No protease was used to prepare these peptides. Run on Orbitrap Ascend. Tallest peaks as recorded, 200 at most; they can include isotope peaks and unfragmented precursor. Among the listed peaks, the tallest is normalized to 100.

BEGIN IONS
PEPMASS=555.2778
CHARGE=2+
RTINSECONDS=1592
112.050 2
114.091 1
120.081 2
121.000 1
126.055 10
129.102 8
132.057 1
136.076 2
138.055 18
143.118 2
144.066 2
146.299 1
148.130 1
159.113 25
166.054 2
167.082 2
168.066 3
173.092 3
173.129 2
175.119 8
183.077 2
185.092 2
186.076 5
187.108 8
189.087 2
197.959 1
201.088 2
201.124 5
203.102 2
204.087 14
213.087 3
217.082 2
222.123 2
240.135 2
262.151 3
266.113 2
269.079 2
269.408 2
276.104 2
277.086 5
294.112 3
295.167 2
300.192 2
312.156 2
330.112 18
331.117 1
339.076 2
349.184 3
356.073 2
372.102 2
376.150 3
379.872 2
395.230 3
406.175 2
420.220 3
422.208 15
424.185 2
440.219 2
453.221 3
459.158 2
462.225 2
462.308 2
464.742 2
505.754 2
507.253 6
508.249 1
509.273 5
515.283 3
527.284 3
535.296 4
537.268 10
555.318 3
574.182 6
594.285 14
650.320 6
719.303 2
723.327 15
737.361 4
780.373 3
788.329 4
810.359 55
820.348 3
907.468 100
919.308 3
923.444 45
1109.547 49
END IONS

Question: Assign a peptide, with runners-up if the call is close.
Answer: SVISESSASSR (prob. 0.99)

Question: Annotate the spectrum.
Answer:
- 175.119: y1
- 262.151: y2
- 349.184: y3
- 420.220: y4
- 507.253: y5
- 594.285: y6
- 723.327: y7
- 810.359: y8
- 923.444: y9
- 462.225: y9++
- 187.108: b2
- 300.192: b3
- 453.221: y9-H2O++
- 159.113: a2
- 1109.547: prec

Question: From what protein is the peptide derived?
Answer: TATA element modulatory factor (TMF1, P82094), residues 266 to 276.